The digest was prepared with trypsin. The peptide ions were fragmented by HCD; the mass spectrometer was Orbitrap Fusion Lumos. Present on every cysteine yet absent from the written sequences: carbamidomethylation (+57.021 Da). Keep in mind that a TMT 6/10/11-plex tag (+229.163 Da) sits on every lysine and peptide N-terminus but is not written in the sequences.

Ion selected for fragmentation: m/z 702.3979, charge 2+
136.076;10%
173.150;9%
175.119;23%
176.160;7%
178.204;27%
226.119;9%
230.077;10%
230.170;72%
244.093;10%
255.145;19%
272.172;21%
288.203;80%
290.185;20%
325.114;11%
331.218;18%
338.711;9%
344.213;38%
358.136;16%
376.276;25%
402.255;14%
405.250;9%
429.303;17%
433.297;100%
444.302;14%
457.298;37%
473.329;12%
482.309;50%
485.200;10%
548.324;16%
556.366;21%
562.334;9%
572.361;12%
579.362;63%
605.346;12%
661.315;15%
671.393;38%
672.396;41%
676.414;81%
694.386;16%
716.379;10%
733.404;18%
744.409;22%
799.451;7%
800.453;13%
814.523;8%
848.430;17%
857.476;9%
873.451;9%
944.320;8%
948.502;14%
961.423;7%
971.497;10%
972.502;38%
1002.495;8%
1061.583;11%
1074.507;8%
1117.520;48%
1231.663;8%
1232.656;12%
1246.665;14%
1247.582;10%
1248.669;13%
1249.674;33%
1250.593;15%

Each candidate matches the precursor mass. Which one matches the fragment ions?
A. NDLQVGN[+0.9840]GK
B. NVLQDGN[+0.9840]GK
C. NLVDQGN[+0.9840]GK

C - NLVDQGN[+0.9840]GK.

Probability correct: 99%
Peaks accounted for:
ion	m/z
internal GN[+0.9840]G	230.077
tag ion	230.170
b_1	344.213
internal QGN[+0.9840]G	358.136
y_1	376.276
a_2	429.303
y_2	433.297
b_2	457.298
y_3	548.324
b_3	556.366
y_4	605.346
b_4	671.393
y_5-NH3	716.379
y_5	733.404
b_5	799.451
y_6	848.430
b_7	971.497